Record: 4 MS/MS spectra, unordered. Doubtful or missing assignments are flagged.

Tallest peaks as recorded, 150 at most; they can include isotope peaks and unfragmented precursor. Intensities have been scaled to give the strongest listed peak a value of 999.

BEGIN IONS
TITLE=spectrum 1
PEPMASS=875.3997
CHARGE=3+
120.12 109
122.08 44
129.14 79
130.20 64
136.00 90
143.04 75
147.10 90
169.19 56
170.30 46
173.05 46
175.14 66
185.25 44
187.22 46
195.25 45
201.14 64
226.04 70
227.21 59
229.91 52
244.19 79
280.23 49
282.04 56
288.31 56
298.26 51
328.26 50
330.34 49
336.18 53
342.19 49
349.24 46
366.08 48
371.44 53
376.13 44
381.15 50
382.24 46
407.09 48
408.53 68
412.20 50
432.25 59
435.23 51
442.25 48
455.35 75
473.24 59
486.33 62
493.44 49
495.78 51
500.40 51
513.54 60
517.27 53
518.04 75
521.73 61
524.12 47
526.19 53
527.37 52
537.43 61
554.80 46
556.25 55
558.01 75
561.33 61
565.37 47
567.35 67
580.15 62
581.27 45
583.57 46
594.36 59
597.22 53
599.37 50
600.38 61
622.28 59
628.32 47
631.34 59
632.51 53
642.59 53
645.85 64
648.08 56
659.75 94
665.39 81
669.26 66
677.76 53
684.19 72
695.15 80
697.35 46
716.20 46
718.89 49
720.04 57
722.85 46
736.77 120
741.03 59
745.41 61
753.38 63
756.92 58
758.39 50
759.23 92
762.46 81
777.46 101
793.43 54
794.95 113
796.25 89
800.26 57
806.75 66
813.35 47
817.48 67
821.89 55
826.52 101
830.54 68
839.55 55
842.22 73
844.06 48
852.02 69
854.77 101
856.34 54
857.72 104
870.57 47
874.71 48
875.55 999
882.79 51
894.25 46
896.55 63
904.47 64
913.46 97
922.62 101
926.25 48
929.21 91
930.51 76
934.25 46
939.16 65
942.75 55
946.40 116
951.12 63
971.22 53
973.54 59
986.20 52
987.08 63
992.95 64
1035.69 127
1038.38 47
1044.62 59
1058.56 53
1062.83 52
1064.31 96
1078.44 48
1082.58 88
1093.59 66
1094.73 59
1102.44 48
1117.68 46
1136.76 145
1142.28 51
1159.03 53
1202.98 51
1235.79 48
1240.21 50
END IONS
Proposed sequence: ARSM(ox)DS(ph)SDLSDGAVTLQEYLELK
Certainty: tentative, 40%
Other candidates: ARSM(ox)DSS(ph)DLSDGAVTLQEYLELK [speculative, 25%]; ARS(ph)M(ox)DSSDLSDGAVTLQEYLELK [speculative, 25%]
Same sequence; the site is what is uncertain.
Protein: ARF GTPase-activating protein GIT1 (GIT1, Q9Y2X7)
Observed mass: 2623.177 Da
Fragment ions for the leading candidate: 631.34 b11++, 665.39 y5+, 922.62 y7+, 946.40 b8+, 1035.69 y8+, 1136.76 y9+, 1235.79 y10+

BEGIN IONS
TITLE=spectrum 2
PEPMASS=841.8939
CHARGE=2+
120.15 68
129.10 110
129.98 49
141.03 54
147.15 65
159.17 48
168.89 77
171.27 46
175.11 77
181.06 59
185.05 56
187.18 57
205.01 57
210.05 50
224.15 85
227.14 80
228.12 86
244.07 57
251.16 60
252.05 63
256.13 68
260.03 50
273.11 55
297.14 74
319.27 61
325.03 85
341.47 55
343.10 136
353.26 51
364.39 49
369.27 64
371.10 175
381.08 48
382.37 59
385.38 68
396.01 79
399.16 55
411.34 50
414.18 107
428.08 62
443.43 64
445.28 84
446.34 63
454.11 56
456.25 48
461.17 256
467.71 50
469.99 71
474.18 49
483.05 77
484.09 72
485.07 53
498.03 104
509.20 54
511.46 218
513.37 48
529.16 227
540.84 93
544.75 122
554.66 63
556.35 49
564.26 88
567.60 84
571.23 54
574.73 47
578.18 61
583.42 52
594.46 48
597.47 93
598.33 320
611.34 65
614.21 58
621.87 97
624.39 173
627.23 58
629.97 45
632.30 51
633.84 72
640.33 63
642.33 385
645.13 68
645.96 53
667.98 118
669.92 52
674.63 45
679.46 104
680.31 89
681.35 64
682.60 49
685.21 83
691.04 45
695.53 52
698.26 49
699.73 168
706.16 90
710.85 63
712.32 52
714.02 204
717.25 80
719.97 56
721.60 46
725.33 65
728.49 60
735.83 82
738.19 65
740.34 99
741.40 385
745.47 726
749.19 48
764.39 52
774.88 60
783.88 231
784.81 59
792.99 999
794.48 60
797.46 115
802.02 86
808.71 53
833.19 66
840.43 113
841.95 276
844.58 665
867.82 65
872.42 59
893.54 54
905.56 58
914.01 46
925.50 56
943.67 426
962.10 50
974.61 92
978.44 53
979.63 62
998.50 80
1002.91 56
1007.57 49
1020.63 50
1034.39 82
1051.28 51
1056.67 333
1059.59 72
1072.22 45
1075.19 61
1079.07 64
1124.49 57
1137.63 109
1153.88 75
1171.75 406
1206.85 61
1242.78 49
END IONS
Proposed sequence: TGS(ph)DADLVVFHNSLK
Certainty: fair, 75%
Other candidates: T(ph)GSDADLVVFHNSLK [speculative, 20%]
Same sequence; the site is what is uncertain.
Protein: 2'-5'-oligoadenylate synthase 2 (OAS2, P29728)
Observed mass: 1681.773 Da
Fragment ions for the leading candidate: 120.15 imm. F, 129.10 y1-H2O+, 147.15 y1+, 159.17 b2+, 228.12 b3-H3PO4+, 343.10 b4-H3PO4+, 414.18 b5-H3PO4+, 529.16 b6-H3PO4+ or y9++, 598.33 y5+, 621.87 y11++, 627.23 b6+, 642.33 b7-H3PO4+, 679.46 y12++, 714.02 y13-H3PO4++, 740.34 b7+, 741.40 b8-H3PO4+, 745.47 y6+, 792.99 parent-H3PO4++, 844.58 y7+, 943.67 y8+, 1056.67 y9+, 1171.75 y10+, 1242.78 y11+

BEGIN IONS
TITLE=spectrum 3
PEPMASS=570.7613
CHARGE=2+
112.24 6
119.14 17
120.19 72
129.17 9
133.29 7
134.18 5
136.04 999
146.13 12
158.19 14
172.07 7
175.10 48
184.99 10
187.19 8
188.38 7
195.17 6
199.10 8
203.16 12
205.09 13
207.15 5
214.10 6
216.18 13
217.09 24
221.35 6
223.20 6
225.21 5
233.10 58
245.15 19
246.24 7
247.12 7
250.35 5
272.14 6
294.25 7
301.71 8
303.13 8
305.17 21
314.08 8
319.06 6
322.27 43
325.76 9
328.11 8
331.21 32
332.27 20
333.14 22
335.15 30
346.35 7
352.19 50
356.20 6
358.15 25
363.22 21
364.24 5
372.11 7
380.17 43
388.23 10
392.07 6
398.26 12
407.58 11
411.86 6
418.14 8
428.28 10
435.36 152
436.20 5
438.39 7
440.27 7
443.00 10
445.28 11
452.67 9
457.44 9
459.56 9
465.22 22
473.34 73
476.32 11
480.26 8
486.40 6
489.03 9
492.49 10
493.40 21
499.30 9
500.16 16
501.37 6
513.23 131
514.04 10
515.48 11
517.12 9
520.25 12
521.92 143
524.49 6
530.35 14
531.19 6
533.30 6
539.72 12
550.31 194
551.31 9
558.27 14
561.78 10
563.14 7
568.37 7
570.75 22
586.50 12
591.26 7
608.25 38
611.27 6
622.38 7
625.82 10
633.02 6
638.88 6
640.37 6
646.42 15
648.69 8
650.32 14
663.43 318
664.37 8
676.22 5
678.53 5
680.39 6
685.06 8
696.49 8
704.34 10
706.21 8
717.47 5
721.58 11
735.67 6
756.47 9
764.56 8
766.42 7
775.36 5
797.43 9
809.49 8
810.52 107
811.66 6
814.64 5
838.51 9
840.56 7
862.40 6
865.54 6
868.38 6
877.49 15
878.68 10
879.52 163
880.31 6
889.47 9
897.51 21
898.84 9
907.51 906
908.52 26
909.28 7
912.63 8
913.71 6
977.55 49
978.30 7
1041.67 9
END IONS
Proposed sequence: YS(ph)FLDLFR
Certainty: firm, 99%
Elemental formula: C52H74N11O16P
Calculated mass: 1139.5053 Da
Protein: Solute carrier family 2, facilitated glucose transporter member 10 (SLC2A10, O95528)
Observed mass: 1139.508 Da
Fragment ions: 120.19 imm. F, 175.10 y1+, 233.10 b2-H3PO4+, 305.17 y2-NH3+, 322.27 y2+, 331.21 b2+, 380.17 b3-H3PO4+, 435.36 y3+, 436.20 y3+ isotope, 493.40 b4-H3PO4+, 521.92 parent-H3PO4++, 550.31 y4+, 551.31 y4+ isotope, 608.25 b5-H3PO4+, 663.43 y5+, 664.37 y5+ isotope, 810.52 y6+, 811.66 y6+ isotope, 879.52 y7-H3PO4+, 977.55 y7+

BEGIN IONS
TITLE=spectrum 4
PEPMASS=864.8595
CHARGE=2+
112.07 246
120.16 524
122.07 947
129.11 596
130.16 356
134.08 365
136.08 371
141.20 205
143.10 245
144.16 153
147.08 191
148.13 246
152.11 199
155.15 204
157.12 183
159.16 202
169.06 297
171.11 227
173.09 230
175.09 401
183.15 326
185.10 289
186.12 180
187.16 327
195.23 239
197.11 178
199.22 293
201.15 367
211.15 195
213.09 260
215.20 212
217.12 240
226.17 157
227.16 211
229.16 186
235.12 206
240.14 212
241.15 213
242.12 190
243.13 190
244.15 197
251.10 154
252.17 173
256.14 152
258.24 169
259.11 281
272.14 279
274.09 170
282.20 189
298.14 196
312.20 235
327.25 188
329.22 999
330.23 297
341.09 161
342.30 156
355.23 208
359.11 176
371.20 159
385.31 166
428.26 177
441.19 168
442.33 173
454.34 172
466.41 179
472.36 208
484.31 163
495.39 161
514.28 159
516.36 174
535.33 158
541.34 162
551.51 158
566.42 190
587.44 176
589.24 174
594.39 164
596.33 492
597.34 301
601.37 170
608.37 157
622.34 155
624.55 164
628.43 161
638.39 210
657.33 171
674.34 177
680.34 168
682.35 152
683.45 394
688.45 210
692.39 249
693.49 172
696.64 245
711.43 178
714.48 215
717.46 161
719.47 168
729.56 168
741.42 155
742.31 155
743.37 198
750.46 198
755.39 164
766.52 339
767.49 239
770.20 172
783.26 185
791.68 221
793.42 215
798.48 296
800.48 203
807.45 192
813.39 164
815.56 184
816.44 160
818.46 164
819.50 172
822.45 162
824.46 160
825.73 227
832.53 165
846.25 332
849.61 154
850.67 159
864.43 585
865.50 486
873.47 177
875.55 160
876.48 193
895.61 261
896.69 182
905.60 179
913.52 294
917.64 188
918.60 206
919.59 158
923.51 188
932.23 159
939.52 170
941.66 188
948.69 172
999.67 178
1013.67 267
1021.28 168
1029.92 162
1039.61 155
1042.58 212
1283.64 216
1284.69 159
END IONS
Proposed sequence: FSIGS(ph)DEDDSPGLPGR
Certainty: good, 85%
Other candidates: FS(ph)IGSDEDDSPGLPGR [speculative, 15%]
Same sequence; the site is what is uncertain.
Elemental formula: C69H106N19O31P
Calculated mass: 1727.7040 Da
Protein: Anion exchange protein 3 (SLC4A3, P48751)
Observed mass: 1727.704 Da
Fragment ions for the leading candidate: 157.12 y1-H2O+, 175.09 y1+, 215.20 y2-NH3+, 217.12 b2-H2O+, 235.12 b2+, 312.20 y3-NH3+, 329.22 y3+, 442.33 y4+, 589.24 b6-H3PO4+, 596.33 y6+, 683.45 y7+, 798.48 y8+, 913.52 y9+, 1042.58 y10+, 1283.64 y13-H3PO4+, 1284.69 y13-H3PO4+ isotope

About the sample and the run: Organism of origin: Homo sapiens. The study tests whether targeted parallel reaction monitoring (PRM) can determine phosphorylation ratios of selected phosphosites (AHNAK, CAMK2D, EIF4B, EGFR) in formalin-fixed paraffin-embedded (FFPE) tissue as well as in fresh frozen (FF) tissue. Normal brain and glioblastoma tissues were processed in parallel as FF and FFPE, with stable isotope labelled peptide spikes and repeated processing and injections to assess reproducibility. Instrument for these spectra: Orbitrap Fusion Lumos. Fragments were measured at unit resolution, so match them within 0.5 m/z.